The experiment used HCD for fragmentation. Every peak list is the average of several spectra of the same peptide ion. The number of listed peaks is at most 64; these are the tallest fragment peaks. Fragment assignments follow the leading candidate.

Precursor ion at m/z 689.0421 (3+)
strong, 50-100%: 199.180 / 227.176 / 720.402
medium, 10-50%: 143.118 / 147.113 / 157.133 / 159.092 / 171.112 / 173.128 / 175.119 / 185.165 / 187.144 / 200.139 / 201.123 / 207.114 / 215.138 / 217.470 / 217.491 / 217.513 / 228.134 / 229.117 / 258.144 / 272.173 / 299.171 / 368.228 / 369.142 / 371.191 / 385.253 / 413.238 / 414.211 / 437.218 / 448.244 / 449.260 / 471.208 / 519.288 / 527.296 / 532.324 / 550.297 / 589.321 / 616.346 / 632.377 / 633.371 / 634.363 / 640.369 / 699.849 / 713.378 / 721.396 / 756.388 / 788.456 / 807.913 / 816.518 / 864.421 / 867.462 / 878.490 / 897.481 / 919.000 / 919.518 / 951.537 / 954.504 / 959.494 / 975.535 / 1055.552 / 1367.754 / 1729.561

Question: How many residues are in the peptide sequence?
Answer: The peptide is 18 residues long.

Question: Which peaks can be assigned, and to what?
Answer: 159.092 -> immonium W | 175.119 -> y_1 | 272.173 -> a_2 | 299.171 -> int. NLA | 368.228 -> y_3-NH3 | 371.191 -> int. ALEG | 385.253 -> y_3 | 413.238 -> int. LEGI | 414.211 -> b_3 | 527.296 -> b_4 | 532.324 -> y_4 | 589.321 -> y_16+++ | 616.346 -> y_5-NH3 | 633.371 -> y_5 | 720.402 -> y_6 | 721.396 -> y_6 iso1 | 897.481 -> b_8 | 954.504 -> y_8 | 1055.552 -> y_9

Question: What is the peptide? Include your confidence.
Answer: LWNLALEGITSFSTFPLR (prob. 98%)